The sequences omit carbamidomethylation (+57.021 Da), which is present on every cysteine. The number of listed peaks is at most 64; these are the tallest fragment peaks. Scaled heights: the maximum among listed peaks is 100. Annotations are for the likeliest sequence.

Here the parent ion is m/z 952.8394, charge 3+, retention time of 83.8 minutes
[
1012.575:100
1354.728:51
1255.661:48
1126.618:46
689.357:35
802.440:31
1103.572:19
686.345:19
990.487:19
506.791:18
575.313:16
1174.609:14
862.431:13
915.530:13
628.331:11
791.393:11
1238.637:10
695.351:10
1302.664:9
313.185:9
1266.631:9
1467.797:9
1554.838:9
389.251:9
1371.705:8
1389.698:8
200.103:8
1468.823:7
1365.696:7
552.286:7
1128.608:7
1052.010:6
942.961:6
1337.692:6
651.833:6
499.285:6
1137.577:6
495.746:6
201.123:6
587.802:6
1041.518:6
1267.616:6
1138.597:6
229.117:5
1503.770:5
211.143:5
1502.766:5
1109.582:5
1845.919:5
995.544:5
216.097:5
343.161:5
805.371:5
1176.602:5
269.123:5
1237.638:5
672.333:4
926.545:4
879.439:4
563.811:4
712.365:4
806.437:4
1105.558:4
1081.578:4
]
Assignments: 389.251 = y3 +TIR; 575.313 = y5 +GE; 689.357 = y6 +N; 802.440 = y7 +L; 915.530 = y8 +L; 1012.575 = y9 +P; 506.791 = y9++; 1126.618 = y10 +N; 563.811 = y10++; 1255.661 = y11 +E; 1354.728 = y12 +V; 1467.797 = y13 +I; 1554.838 = y14 +S; 499.285 = b5; 628.331 = b6 +E; 791.393 = b7 +Y; 862.431 = b8 +A; 990.487 = b9 +Q; 495.746 = b9++; 1103.572 = b10 +L; 552.286 = b10++; 1174.609 = b11 +A; 587.802 = b11++; 1302.664 = b12 +Q; 651.833 = b12++; 1389.698 = b13 +S; 695.351 = b13++; 1502.766 = b14 +I; 672.333 = y6-NH3; 995.544 = y9-NH3; 1109.582 = y10-NH3; 1237.638 = y11-H2O; 1238.637 = y11-NH3; 1337.692 = y12-NH3; 686.345 = b13-H2O++; 200.103 = internal-AQ; 201.123 = internal-SI; 211.143 = internal-PL; 216.097 = internal-QS; 229.117 = internal-VE; 313.185 = internal-AQL; 343.161 = internal-VEN; 1503.770 = b14 13C
ID: LGKAEEYAQLAQSIVENPLLNGETIR
Certainty: 0.99
Modifications: none
Chemical formula: C125H206N34O42
Monoisotopic mass: 2855.5029 Da
Backbone bonds with an ion: 18 of 25
From protein: 3-hydroxyacyl-CoA dehydrogenase type-2 (100114736, A0A7M7G9I7)
Residues: 221-246
Neutral mass: 2855.496 Da

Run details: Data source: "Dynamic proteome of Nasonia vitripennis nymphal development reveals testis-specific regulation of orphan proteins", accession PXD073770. The sample originates from Nasonia vitripennis. Digestion: trypsin. Recorded on Q Exactive HF.